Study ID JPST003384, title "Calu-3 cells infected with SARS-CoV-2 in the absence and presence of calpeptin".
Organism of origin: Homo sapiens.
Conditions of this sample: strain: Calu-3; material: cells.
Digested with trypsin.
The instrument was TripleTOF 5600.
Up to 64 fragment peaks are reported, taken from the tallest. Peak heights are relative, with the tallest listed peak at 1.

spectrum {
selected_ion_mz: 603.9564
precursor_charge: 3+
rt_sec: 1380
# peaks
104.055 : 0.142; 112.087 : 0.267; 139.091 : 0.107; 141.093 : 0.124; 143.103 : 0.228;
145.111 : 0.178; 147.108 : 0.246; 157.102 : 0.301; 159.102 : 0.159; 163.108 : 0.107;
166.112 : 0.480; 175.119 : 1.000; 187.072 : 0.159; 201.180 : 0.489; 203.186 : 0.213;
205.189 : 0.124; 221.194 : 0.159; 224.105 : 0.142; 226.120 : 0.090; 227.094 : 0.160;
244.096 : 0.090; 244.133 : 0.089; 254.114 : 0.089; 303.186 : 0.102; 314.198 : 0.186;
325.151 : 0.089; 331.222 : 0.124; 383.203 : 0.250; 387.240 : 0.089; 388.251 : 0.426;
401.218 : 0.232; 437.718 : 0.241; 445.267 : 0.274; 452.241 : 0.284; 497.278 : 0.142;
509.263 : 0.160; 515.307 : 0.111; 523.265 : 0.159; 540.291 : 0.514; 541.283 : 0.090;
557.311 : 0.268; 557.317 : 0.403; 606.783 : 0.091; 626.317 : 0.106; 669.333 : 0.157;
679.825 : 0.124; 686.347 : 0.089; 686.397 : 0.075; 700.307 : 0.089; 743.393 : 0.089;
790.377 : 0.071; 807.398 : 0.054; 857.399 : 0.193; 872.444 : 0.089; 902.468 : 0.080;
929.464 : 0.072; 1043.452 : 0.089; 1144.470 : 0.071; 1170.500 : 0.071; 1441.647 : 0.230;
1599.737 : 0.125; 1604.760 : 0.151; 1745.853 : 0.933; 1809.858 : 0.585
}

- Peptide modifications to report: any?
  Yes, it bears an iTRAQ 8-plex tag on the N-terminus and oxidation on M1.

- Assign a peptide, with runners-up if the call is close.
  [+304.2054]-M[+15.9949]GPSGGEGMEPERR
How sure: 99%

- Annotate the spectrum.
  y1: 175.119
precursor: 1809.858
y4-NH3: 540.291
y2++: 166.112
y4: 557.317
b1: 452.241
Imm-R-NH3: 112.087
int(PER): 383.203
y7++: 437.718
y7-NH3: 857.399
y2-NH3: 314.198
b2: 509.263
y5-NH3: 669.333
Imm-M: 104.055
y2: 331.222
y5: 686.347
b6-CH4SO: 743.393
b7-CH4SO: 872.444
y9-NH3: 1043.452
b8-CH4SO: 929.464
b6: 807.398

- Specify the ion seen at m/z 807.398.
  m/z: 807.398 | Ion: b6 | Description: the first 6 residues (MGPSGG), charge 1+